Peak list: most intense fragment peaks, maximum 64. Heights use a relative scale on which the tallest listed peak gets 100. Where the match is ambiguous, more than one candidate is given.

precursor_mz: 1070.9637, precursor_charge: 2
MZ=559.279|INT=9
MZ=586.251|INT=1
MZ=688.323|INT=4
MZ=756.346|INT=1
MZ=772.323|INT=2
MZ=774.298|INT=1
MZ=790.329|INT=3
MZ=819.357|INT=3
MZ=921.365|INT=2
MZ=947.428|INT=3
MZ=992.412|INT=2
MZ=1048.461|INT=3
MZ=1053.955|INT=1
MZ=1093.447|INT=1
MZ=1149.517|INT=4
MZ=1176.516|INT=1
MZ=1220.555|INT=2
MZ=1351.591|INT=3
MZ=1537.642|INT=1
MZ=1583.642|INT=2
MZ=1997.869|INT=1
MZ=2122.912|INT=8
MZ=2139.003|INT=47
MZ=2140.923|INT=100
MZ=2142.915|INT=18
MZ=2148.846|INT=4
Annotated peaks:
y5: 559.28
y6 +E: 688.32
y7 +M: 819.36
y8 +Q: 947.43
y9 +T: 1048.46
y10 +T: 1149.52
y11 +A: 1220.56
y12 +M: 1351.59
y13 +W: 1537.64
b8: 790.33
b9 +M: 921.37
b10 +A: 992.41
b11 +T: 1093.45
b7-18: 586.25
b8-18: 772.32
b12-18: 1176.52
p: 2140.92
First choice: AADGSTTWMATTQMEPTDAR - 90%
Formula: C87H137N25O34S2 | Calculated monoisotopic mass: 2139.9201 Da | Mass error: -3.4 ppm | Cleavages seen: 9 of 19 | Protein: Aminopeptidase (PDIGIT_LOCUS14916, A0A9W4USV9) | Residues: 242-261 | Protein's organism: Periconia digitata | Order taken from the database: A1-T7, P16-R20

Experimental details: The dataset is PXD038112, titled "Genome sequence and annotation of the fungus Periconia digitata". Sample origin: Periconia digitata. The sample: strain: Y3 (CNCM I-4278); material: mycelium. Cleaved with trypsin. The instrument used was timsTOF Pro.